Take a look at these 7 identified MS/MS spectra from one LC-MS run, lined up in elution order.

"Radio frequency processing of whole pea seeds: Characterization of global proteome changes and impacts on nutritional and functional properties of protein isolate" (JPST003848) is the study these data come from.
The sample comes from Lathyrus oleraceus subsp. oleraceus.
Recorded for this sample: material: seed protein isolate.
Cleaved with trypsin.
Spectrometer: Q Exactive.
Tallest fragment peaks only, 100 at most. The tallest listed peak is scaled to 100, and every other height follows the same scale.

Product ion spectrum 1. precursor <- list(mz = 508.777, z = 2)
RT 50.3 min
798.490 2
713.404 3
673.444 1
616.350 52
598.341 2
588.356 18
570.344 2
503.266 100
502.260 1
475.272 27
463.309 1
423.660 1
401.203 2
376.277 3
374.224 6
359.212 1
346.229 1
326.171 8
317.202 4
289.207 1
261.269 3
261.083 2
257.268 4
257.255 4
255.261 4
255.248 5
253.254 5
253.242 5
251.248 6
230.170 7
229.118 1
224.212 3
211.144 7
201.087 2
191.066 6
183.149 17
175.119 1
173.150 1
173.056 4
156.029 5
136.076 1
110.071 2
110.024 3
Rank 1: [TMT6plex]-SGELPLDG
Confidence in the match: 0.99
Other contenders: none
Marked peaks: b3 = 503.266, b4 = 616.350, a3 = 475.272, a4 = 588.356, internal LP-CO = 183.149, internal PLD = 326.171, whole tag = 230.170, internal LP = 211.144, b2 = 374.224, y2 = 191.066, y2-H2O = 173.056, b1 = 317.202, b5 = 713.404, b4-H2O = 598.341, y4 = 401.203, internal LD = 229.118, a2 = 346.229, a1 = 289.207

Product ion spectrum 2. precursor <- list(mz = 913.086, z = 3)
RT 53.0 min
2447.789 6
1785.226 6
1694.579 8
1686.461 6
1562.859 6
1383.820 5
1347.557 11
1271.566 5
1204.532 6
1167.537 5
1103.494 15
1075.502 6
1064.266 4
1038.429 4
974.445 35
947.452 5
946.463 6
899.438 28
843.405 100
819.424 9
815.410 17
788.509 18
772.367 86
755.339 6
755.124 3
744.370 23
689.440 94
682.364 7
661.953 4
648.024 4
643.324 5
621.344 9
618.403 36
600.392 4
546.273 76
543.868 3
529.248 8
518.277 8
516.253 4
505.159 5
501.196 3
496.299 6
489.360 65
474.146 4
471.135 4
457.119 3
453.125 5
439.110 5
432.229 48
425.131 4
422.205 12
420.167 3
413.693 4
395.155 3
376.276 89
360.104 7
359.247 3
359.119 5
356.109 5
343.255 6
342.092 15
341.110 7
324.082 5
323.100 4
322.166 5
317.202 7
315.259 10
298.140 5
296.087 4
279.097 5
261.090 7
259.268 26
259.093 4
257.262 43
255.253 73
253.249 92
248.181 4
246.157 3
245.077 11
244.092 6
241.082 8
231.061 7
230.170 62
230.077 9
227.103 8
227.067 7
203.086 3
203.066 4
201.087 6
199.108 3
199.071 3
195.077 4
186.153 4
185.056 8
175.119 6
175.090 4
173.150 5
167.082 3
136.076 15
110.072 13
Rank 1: [TMT6plex]-SDNPEAMEEDNEDDEVAEIK[TMT6plex]
Confidence in the match: 0.99
Other contenders: none
Marked peaks: b6 = 843.405, y4 = 689.440, y1 = 376.276, b5 = 772.367, b3 = 546.273, y2 = 489.360, whole tag = 230.170, b2 = 432.229, y3 = 618.403, b7 = 974.445, a5 = 744.370, y5 = 788.509, a6 = 815.410, b8 = 1103.494, internal EDD-H2O = 342.092, b10 = 1347.557, internal ED = 245.077, internal DN = 230.077, internal PE = 227.103, internal EE-H2O = 241.082, b3-NH3 = 529.248, a3 = 518.277, b1 = 317.202, internal ME = 261.090, internal ED-H2O = 227.067, internal EDN-H2O = 341.110, internal DD = 231.061, internal EDD = 360.104, b5-NH3 = 755.339, internal NE = 244.092, internal EA = 201.087, b4 = 643.324, internal EDN = 359.119, internal MEED = 505.159, internal PEA = 298.140, internal EE = 259.093, internal DNED = 474.146, y3-H2O = 600.392, internal AM-CO = 175.090, internal DD-CO = 203.066, internal AM = 203.086, internal PE-CO = 199.108, y1-NH3 = 359.247

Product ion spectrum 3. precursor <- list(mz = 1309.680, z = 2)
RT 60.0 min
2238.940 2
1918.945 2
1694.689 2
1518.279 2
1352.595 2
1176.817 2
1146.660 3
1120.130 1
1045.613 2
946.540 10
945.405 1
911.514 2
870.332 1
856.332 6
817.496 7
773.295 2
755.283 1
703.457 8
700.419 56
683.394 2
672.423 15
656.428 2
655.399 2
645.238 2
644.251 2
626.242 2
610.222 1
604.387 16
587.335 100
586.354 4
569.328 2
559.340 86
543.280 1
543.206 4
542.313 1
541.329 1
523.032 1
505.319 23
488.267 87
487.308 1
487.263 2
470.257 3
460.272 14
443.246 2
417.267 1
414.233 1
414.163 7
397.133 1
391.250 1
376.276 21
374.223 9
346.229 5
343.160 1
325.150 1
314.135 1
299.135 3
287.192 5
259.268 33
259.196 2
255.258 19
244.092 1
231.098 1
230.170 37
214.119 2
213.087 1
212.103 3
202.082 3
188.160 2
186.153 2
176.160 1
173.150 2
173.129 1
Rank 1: [TMT6plex]-GSNVIPNSDETETVENVVEK[TMT6plex]
Confidence in the match: 0.99
Other contenders: none
Marked peaks: b4 = 587.335, b3 = 488.267, a4 = 559.340, b5 = 700.419, whole tag = 230.170, y2 = 505.319, y1 = 376.276, y3 = 604.387, a5 = 672.423, a3 = 460.272, y6 = 946.540, b2 = 374.223, y4 = 703.457, internal PNSD = 414.163, y5 = 817.496, b1 = 287.192, a2 = 346.229, internal PNSDE = 543.206, internal PN = 212.103, b3-H2O = 470.257, internal PNS = 299.135, internal SN = 202.082, y8 = 1146.660, y7 = 1045.613, a1 = 259.196, y15 = 1918.945, b7 = 911.514, b4-H2O = 569.328, internal PNSDET = 644.251, internal NV = 214.119, b5-NH3 = 683.394, internal EN = 244.092, y2-H2O = 487.308, internal ET-H2O = 213.087, internal VEN = 343.160, internal ET = 231.098, internal SNVI = 414.233, internal VEN-H2O = 325.150

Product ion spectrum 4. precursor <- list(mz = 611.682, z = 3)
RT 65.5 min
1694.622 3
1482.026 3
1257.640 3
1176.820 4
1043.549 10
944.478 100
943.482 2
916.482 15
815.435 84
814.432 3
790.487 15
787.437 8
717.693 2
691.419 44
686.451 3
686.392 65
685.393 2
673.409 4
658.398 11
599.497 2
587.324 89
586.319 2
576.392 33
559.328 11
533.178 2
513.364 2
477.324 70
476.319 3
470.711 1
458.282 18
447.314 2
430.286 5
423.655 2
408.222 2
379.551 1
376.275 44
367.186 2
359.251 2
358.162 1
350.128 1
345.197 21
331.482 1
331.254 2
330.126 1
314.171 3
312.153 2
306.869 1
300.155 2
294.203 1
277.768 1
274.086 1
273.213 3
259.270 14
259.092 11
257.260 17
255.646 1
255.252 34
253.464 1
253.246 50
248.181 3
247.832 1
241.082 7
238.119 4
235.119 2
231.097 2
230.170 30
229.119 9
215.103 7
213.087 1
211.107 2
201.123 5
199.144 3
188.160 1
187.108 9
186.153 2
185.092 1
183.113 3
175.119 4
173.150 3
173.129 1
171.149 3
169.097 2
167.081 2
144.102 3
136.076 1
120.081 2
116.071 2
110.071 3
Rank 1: [TMT6plex]-DIEVEEVVDVTK[TMT6plex]
Confidence in the match: 0.99
Other contenders: none
Marked peaks: b6 = 944.478, b3 = 587.324, b5 = 815.435, y2 = 477.324, b4 = 686.392, y4 = 691.419, y1 = 376.275, y3 = 576.392, whole tag = 230.170, b1 = 345.197, b2 = 458.282, y5 = 790.487, a6 = 916.482, internal EE = 259.092, a3 = 559.328, a4 = 658.398, b7 = 1043.549, internal VD-CO = 187.108, internal EV = 229.119, a5 = 787.437, internal VD = 215.103, internal EE-H2O = 241.082, a2 = 430.286, internal VT = 201.123, y4-H2O = 673.409, internal VV-CO = 171.149, internal VV = 199.144, internal VT-H2O = 183.113, b9 = 1257.640, internal VVD = 314.171, internal EE-CO = 231.097, y1-NH3 = 359.251, internal EV-H2O = 211.107, internal EVE = 358.162, internal VT-CO = 173.129

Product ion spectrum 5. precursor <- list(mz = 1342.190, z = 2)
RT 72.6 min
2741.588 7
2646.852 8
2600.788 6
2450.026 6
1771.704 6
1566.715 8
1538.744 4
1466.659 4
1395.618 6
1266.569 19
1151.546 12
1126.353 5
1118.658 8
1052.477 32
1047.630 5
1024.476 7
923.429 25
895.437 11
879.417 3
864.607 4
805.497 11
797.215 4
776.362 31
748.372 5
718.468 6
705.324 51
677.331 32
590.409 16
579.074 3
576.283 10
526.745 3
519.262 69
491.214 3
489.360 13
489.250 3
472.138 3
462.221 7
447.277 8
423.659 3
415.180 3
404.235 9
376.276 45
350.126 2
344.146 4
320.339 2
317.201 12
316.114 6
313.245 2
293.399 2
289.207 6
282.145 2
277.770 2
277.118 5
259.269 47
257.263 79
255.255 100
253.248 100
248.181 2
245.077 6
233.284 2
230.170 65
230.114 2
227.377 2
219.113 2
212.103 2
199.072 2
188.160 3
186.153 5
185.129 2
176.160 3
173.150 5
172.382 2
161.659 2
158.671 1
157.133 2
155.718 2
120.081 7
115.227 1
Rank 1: [TMT6plex]-SSDGEAFEVDEAVALESQTIK[TMT6plex]
Confidence in the match: 0.99
Other contenders: none
Marked peaks: b3 = 519.262, whole tag = 230.170, b5 = 705.324, y1 = 376.276, a5 = 677.331, b8 = 1052.477, b6 = 776.362, b7 = 923.429, b10 = 1266.569, y3 = 590.409, y2 = 489.360, b1 = 317.201, b9 = 1151.546, y5 = 805.497, a7 = 895.437, b4 = 576.283, b2 = 404.235, y8 = 1118.658, a8 = 1024.476, immonium F = 120.081, y4 = 718.468, b11 = 1395.618, internal DEA = 316.114, a1 = 289.207, y7 = 1047.630, a6 = 748.372, b12 = 1466.659, internal EVD = 344.146, internal FEVD = 491.214, internal VDEA = 415.180

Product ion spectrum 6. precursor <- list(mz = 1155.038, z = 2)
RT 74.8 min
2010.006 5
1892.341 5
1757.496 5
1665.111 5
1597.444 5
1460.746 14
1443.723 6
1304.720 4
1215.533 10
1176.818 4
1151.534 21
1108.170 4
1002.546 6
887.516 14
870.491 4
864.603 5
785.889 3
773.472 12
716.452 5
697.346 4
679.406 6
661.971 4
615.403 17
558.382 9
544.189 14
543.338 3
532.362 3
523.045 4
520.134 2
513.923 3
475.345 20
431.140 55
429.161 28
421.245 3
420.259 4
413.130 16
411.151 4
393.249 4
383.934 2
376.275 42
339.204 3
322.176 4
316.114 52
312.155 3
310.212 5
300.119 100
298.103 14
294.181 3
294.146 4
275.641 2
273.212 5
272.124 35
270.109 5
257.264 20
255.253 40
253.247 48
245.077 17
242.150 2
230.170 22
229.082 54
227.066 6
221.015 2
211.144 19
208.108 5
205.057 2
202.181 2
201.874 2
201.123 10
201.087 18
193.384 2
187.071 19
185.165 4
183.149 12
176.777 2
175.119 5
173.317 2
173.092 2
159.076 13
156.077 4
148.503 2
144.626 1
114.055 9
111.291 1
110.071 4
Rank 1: [+42.0106]-ADAEDIQPLVC[+45.9877]DNGTGM[+15.9949]VK[+229.1629]
Confidence in the match: 0.90
Other contenders: none
Marked peaks: b3 = 300.119, internal DAED = 431.140, b2 = 229.082, internal DAE = 316.114, y1 = 376.275, a3 = 272.124, b4 = 429.161, whole tag = 230.170, y9-CH4SO = 1151.534, y2 = 475.345, a2 = 201.087, y4-CH4SO = 615.403, internal DAE-H2O = 298.103, y7-CH4SO = 887.516, b5 = 544.189, y12-CH4SO = 1460.746, y6-CH4SO = 773.472, y9 = 1215.533, b1 = 114.055, y3-CH4SO = 558.382, y4 = 679.406, y8-CH4SO = 1002.546, internal PLV = 310.212, y5-CH4SO = 716.452, b4-H2O = 411.151, internal IQP = 339.204

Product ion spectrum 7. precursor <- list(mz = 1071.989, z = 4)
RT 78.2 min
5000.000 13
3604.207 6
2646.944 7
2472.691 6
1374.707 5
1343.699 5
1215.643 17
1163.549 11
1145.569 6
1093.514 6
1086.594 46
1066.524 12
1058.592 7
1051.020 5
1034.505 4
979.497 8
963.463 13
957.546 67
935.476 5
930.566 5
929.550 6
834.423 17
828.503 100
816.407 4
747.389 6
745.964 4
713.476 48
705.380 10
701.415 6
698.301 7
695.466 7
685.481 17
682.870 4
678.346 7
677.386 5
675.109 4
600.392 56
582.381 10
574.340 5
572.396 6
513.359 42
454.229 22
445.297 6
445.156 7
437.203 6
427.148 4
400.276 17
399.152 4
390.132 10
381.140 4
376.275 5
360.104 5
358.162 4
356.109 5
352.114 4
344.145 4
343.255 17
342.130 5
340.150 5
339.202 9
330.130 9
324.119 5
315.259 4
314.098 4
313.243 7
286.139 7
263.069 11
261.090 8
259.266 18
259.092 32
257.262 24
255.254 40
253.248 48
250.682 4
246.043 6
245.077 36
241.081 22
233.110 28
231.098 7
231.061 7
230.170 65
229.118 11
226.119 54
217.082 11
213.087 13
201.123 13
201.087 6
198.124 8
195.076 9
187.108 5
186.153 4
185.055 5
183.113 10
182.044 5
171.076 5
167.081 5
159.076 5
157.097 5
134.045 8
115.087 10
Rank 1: [TMT6plex]-LGLSIDEEETGVDDVDM[Oxidation]PQLDEDEAEESK[TMT6plex]MEEVD
Confidence in the match: 0.90
Other contenders: none
Marked peaks: b6 = 828.503, b7 = 957.546, whole tag = 230.170, b4 = 600.392, b5 = 713.476, b8 = 1086.594, b3 = 513.359, y2 = 233.110, internal PQLD = 454.229, b2 = 400.276, b1 = 343.255, a5 = 685.481, y7 = 1066.524, b4-H2O = 582.381, internal ESK[TMT6plex]M = 705.380, internal MEE = 390.132, internal PQL = 339.202, internal VDD = 330.130, y6 = 979.497, y1 = 134.045, internal DDVD = 445.156, a8 = 1058.592, b5-H2O = 695.466, internal PQLDED = 698.301, a4 = 572.396, a7 = 929.550, internal K[TMT6plex]MEE = 747.389, internal DED = 360.104, internal ESK[TMT6plex] = 574.340, internal IDE-H2O = 340.150, internal IDE = 358.162, a1 = 315.259, y3-H2O = 344.145